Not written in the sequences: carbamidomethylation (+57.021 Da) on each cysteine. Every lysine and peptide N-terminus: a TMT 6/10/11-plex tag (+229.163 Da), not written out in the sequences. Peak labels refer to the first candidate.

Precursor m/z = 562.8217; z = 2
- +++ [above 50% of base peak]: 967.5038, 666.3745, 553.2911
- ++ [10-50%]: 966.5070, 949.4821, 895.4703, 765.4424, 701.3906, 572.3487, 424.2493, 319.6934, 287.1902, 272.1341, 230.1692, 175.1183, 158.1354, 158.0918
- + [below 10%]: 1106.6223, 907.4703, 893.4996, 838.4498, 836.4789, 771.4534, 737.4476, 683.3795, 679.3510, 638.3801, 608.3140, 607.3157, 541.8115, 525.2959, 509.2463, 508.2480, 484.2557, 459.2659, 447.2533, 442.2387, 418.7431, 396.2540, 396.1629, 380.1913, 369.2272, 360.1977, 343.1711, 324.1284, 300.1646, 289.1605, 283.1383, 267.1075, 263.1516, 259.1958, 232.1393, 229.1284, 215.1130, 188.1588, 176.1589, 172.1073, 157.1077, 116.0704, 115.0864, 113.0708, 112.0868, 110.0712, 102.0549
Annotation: {"y1": 175.1183, "y2": 232.1393, "y3": 289.1605, "y4": 360.1977, "y5": 459.2659, "y6": 572.3487, "y7": 701.3906, "y8": 838.4498, "b1": 287.1902, "b2": 424.2493, "b3": 553.2911, "b4": 666.3745, "b5": 765.4424, "b6": 836.4789, "b6²⁺": 418.7431, "b7": 893.4996, "b7²⁺": 447.2533, "y1-H2O": 157.1077, "y1-NH3": 158.0918, "y2-NH3": 215.1130, "y3-NH3": 272.1341, "y4-NH3": 343.1711, "y5-NH3": 442.2387, "y7-H2O": 683.3795, "a1": 259.1958, "a2": 396.2540, "a3": 525.2959, "a4": 638.3801, "a5": 737.4476, "internal HE": 267.1075, "internal HEI": 380.1913, "imm E": 102.0549, "imm H": 110.0712, "imm R-NH3": 112.0868, "intact tag": 230.1692}
Match: GHEIVAGGR [99%]
Chemical formula: C45[13C]4H82N15[15N]O14 | Calculated mass: 1123.6301 Da | Precursor mass error: -1.1 ppm | Intensity explained: 59% | Organism: Nematostella vectensis | Observed mass: 1123.629 Da | Residues whose order the peaks leave open: none

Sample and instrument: The sample material stems from Nematostella vectensis. Proteins were digested with trypsin. Instrument | Q Exactive.